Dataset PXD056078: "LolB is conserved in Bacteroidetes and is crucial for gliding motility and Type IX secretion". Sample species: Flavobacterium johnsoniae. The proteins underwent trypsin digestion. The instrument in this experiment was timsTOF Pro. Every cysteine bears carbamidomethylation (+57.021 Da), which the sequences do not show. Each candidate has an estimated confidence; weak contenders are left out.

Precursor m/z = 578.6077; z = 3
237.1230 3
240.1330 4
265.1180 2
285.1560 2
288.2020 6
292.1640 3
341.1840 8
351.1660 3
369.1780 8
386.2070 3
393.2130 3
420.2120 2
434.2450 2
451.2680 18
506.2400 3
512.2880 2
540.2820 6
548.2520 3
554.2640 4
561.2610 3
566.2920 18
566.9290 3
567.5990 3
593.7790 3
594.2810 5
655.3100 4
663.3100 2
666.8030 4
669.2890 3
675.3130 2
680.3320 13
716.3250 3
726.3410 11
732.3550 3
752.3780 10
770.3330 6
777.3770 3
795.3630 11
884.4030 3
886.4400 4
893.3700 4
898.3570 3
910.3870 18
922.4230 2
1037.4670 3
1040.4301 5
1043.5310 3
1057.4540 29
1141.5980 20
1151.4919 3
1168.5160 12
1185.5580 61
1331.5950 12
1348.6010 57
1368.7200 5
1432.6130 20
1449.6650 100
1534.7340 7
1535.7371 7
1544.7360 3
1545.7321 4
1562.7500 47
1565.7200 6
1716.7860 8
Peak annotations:
288.2020  y2
451.2680  y3
566.2920  y4
680.3320  y5
795.3630  y6
910.3870  y7
1057.4540  y8
1185.5580  y9
1348.6010  y10
1449.6650  y11
1562.7500  y12
285.1560  b3
386.2070  b4
1168.5160  b10
434.2450  y3-17
663.3100  y5-17
893.3700  y7-17
1040.4301  y8-17
1331.5950  y10-17
1432.6130  y11-17
716.3250  y11-18^2
1544.7360  y12-18
1545.7321  y12-17
369.1780  b4-17
922.4230  b8-17
1037.4670  b9-17
1151.4919  b10-17
237.1230  internal TY-28
265.1180  internal TY
292.1640  internal YK
393.2130  internal TYK
540.2820  internal TYKF
554.2640  internal YKFD
Candidate: GNITYKFDDNDYLR
P(correct): 99%
Intensity explained: 76%
Bonds covered: 11 of 13
Measured neutral mass: 1732.801 Da